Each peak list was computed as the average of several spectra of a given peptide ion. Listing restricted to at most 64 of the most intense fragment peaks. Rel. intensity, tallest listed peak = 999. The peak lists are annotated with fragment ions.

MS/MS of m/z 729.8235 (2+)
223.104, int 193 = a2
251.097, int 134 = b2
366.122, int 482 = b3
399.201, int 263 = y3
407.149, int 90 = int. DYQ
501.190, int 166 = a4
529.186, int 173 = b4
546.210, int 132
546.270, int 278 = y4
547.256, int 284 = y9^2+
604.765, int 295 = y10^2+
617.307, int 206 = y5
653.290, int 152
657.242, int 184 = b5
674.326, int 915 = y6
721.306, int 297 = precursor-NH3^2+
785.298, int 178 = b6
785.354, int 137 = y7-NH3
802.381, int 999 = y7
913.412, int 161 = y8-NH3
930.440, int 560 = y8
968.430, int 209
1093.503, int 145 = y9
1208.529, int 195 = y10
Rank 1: SYDYQQGAFSHR (prob. 99%)
Modifications: none; Cleavages seen: 8 of 11

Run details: Source species: Zea mays. Which fragmentation method? CID.